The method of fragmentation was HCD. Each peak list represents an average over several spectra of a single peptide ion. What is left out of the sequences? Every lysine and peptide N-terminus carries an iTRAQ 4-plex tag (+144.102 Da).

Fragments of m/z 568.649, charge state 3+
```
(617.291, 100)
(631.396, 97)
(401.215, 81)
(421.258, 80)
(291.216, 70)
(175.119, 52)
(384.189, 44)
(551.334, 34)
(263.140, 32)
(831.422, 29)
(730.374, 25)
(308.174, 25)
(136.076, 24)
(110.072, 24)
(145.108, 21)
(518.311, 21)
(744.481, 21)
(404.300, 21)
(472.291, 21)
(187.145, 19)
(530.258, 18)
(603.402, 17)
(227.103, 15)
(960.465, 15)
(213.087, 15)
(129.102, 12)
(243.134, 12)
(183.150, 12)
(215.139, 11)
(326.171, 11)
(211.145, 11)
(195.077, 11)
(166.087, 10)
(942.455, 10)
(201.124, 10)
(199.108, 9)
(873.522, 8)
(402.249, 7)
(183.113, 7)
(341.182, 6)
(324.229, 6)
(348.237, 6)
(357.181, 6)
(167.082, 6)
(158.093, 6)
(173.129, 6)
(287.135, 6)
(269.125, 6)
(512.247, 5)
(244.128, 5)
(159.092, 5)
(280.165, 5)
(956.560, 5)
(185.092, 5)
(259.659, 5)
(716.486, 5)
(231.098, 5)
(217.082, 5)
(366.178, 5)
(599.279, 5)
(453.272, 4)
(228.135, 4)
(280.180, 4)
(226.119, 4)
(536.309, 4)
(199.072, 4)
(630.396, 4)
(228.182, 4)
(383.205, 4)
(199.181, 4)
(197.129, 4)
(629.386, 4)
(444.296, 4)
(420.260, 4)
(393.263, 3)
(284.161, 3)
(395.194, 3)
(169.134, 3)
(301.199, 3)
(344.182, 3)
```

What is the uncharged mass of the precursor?
First m/z − 1.00728, then × 3: 1702.925 Da.

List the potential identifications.
#1 YLPIIETLSEPER - 99%

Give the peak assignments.
136.08 is immonium Y, 145.11 is cleaved tag, 158.09 is y1-NH3, 173.13 is int. LS-CO, 175.12 is y1, 183.11 is int. LS-H2O, 183.15 is int. LP-CO, 187.15 is int. TL-CO, 197.13 is int. TL-H2O, 199.07 is int. SE-H2O, 199.11 is int. EP-CO, 201.12 is int. LS, 211.15 is int. LP, 213.09 is int. ET-H2O, 215.14 is int. TL, 217.08 is int. SE, 227.10 is int. EP, 231.10 is int. ET, 243.13 is int. IE, 280.18 is a1, 287.14 is y2-NH3, 308.17 is b1, 324.23 is int. LPI, 326.17 is int. IET-H2O, 344.18 is int. IET, 357.18 is y6-NH3^2+, 383.21 is y3-H2O, 384.19 is y3-NH3, 393.26 is a2, 401.22 is y3, 421.26 is b2, 453.27 is int. PIIE, 512.25 is y4-H2O, 518.31 is b3, 530.26 is y4, 599.28 is y5-H2O, 603.40 is a4, 617.29 is y5, 631.40 is b4, 716.49 is a5, 730.37 is y6, 744.48 is b5, 831.42 is y7, 873.52 is b6, 942.46 is y8-H2O, 956.56 is b7-H2O, 960.47 is y8

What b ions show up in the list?
b1, b2, b3, b4, b5 and b6.

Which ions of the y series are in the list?
y1, y3, y4, y5, y6, y7 and y8.

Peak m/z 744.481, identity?
m/z 744.481 is assigned as b5, that is, the first 5 residues (YLPII), charge 1+.